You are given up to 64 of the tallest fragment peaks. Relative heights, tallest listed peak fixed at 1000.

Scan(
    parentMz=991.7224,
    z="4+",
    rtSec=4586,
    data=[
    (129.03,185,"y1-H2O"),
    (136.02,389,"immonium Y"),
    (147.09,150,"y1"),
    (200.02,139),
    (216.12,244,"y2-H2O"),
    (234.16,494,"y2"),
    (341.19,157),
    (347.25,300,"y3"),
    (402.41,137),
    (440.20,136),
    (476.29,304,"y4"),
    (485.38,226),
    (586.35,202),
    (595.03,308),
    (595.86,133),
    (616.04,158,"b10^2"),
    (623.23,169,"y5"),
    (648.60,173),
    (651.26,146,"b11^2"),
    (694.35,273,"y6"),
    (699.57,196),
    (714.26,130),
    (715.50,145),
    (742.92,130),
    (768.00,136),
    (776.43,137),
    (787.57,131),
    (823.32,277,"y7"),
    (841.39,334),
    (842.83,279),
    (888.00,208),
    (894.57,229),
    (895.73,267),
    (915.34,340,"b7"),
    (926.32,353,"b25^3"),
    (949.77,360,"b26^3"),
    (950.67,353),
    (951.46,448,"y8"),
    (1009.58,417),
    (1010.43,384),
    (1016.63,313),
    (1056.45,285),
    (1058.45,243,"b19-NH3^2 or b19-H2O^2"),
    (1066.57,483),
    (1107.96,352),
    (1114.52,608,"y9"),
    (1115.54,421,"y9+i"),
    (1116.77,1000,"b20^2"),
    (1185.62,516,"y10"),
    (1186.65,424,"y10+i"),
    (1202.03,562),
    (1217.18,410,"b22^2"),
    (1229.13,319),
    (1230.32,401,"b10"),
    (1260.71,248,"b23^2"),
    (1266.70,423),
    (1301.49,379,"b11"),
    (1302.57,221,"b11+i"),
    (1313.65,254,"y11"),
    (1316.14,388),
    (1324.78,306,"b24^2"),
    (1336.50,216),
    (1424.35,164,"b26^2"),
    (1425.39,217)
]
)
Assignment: GDYFRYLSEVASGDNKQTTVSNSQQAYQEAFEISK selected as M+3 (99%)
Mods: none | Chemical formula: C172H258N46O62 | Bond coverage: 17 of 34 | Source protein: 14-3-3 protein beta/alpha (YWHAB, P31946) | Neutral mass: 3962.860 Da (M+3 peak)

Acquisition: The sample analysed here came from Homo sapiens. Recorded for this sample: strain: MDA-MB-231; material: cell lysate; treatment: plated on fibrillar type I collagen; time: 90 min on collagen; extract: anti-GFP immunoprecipitation (GFP-Trap), on-bead digest. The proteins were cleaved with trypsin. For these measurements the instrument was Orbitrap Fusion and fragmentation was done by HCD. Fragments were measured at unit resolution, so match them within 0.5 m/z.